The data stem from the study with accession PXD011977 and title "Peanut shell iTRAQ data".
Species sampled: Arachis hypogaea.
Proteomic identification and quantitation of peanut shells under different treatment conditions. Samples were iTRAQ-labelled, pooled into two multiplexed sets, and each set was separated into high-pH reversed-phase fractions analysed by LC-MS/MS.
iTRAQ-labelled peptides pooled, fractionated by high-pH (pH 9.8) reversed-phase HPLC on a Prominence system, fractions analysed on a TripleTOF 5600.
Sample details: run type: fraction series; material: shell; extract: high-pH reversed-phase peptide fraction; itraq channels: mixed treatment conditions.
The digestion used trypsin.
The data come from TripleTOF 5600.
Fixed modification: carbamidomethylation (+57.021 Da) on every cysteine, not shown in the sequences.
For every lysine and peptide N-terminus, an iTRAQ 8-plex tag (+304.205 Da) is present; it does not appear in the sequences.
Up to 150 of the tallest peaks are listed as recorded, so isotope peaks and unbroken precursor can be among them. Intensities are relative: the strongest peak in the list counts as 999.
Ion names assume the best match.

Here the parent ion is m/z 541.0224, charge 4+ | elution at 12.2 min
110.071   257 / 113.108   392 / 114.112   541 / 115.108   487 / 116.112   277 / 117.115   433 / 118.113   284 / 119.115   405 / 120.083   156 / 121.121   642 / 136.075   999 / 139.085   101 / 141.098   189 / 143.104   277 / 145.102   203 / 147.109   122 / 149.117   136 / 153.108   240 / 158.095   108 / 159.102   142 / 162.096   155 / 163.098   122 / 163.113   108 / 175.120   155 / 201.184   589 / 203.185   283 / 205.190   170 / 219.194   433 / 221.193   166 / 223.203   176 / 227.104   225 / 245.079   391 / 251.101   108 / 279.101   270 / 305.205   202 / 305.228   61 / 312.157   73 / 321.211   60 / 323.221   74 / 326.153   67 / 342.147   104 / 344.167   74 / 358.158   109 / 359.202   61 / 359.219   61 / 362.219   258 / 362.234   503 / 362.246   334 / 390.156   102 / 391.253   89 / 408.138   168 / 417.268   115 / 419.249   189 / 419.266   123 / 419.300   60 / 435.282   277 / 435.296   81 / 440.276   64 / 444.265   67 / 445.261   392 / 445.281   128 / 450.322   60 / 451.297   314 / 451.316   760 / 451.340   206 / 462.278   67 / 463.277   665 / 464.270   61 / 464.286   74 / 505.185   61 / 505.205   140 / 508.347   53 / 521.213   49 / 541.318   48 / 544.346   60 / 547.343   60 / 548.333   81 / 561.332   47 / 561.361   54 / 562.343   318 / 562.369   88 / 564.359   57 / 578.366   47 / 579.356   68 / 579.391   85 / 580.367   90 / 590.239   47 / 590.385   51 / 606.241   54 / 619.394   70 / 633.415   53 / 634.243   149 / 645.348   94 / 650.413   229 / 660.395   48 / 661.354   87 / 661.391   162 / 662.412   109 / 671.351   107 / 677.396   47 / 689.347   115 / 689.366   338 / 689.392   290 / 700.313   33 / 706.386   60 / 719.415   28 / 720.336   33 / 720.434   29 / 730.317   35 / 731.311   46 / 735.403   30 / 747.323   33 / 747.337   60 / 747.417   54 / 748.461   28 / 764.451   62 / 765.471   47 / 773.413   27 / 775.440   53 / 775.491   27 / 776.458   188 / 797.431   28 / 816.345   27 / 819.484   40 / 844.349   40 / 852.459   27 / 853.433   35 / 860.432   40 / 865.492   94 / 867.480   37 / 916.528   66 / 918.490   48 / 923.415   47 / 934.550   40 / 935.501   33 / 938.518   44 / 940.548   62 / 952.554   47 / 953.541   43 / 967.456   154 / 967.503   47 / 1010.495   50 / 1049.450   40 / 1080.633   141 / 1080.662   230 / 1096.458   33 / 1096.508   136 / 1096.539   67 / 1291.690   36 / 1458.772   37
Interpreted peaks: 451.316 = y1 +K, 650.413 = y3 +AQ, 764.451 = y4 +N, 865.492 = y5 +T, 362.234 = b1 +G, 463.277 = b2 +T, 689.366 = b4 +PE, 967.456 = b6 +YD, 1096.508 = b7 +E, 561.361 = y2-H2O, 562.343 = y2-NH3, 747.417 = y4-NH3, 935.501 = y6-NH3, 1291.690 = y9-H2O, 445.261 = b2-H2O, 671.351 = b4-H2O, 435.282 = a2, 358.158 = int(DEL), 408.138 = int(EYD), 136.075 = immonium Y, 113.108 = reporter, 114.112 = reporter, 115.108 = reporter, 116.112 = reporter, 117.115 = reporter, 118.113 = reporter, 119.115 = reporter, 121.121 = reporter
Leading candidate: GTPEYDELSTNAQK - 99%
Modifications: only the fixed ones; Calculated monoisotopic mass: 2160.1160 Da; Precursor error: -25.6 ppm; Intensity explained: 41%; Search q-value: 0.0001; Stretches of unproven order: P3-E4, Y5-D6, L8-S9, A12-Q13